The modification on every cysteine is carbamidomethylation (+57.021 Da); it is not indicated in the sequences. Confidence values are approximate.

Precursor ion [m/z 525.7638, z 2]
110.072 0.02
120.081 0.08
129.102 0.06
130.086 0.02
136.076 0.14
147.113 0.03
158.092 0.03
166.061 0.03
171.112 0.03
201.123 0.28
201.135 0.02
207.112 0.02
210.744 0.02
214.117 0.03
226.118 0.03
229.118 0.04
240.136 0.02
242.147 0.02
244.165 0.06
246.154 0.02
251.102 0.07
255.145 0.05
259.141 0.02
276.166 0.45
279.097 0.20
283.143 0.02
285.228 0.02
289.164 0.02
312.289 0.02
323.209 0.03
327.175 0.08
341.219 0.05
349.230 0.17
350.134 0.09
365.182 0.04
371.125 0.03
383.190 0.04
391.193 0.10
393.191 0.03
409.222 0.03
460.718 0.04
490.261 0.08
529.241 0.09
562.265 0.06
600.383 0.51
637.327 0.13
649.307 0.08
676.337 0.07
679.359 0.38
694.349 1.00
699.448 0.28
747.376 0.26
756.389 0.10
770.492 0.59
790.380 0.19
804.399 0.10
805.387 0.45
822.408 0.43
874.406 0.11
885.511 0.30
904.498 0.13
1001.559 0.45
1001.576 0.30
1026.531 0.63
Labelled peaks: 276.166 y2 +TR | 391.193 y3 +D | 490.261 y4 +V | 637.327 y5 +F | 694.349 y6 +G | 822.408 y7 +Q | 229.118 b2 +DL | 158.092 y1-NH3 | 259.141 y2-NH3 | 676.337 y6-H2O | 804.399 y7-H2O | 805.387 y7-NH3 | 201.123 a2 | 120.081 immonium F
Peptide matches:
  DLQGFVDTR (99%)
PTMs: none | Chemical formula: C45H71N13O16 | Theoretical neutral mass: 1049.5142 Da | Error: -1.1 ppm | Intensity explained: 35% | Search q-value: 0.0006 | Observed mass: 1049.513 Da | Order not shown by the fragments: D1-L2, T8-R9

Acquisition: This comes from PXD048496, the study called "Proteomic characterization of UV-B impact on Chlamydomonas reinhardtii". The analysed material came from Chlamydomonas reinhardtii. Cells disrupted with glass beads; membrane-enriched pellet solubilized in SDS/Laemmli, stacked in NuPAGE gel, in-gel trypsin digestion; nanoLC-MS/MS on a C18 column with 120-min gradient, Q Exactive HF, label-free. Recorded for this sample: material: cells, membrane-enriched pellet; treatment: control (UV-B blocked); time: 16 h; medium: High Salt Medium. The enzyme used for digestion was trypsin. The mass spectrometer was Q Exactive HF.